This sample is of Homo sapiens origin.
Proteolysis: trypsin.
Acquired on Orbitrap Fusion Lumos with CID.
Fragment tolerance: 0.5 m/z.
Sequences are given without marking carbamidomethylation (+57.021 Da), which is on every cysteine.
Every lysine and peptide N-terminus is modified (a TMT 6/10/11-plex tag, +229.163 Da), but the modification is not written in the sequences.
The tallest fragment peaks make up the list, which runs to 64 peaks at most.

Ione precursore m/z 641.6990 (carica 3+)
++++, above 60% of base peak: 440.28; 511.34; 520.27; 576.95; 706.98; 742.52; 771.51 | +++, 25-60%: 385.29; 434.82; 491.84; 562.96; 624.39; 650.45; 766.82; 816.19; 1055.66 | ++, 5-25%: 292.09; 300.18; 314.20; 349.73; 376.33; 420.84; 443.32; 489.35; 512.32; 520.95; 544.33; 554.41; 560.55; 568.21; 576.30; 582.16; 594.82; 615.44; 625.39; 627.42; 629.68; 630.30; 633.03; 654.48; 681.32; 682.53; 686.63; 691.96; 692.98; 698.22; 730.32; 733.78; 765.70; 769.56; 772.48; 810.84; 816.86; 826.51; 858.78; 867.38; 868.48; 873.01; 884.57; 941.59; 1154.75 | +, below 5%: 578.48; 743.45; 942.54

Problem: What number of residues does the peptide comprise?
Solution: 16 residues in total.

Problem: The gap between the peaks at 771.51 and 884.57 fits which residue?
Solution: The residue mass of leucine or isoleucine (L/I) is 113.08, which matches the gap of 113.06.

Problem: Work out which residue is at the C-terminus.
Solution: Arginine, written R.

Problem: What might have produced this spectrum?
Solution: YPHAAVNGLFLAPAPR (very high, 99%)

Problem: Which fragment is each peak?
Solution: 440.28: y4, 511.34: y5, 624.39: y6, 771.51: y7, 884.57: y8, 941.59: y9, 1055.66: y10, 1154.75: y11, 627.42: b3, 314.20: b3 2+, 349.73: b4 2+, 769.56: b5, 385.29: b5 2+, 434.82: b6 2+, 491.84: b7 2+, 520.27: b8 2+, 576.95: b9 2+, 650.45: b10 2+, 706.98: b11 2+, 742.52: b12 2+, 826.51: b14 2+, 512.32: y5 iso1, 625.39: y6 iso1, 772.48: y7 iso1, 942.54: y9 iso1

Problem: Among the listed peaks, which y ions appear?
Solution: y4, y5, y6, y7, y8, y9, y10 and y11.

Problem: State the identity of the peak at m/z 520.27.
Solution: Identity of m/z 520.27: b8 2+ - the first 8 residues (YPHAAVNG), charge 2+.

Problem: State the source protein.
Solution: ER membrane protein complex subunit 9 (EMC9, Q9Y3B6), residues 21 to 36.

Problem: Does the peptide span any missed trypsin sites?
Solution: No missed sites.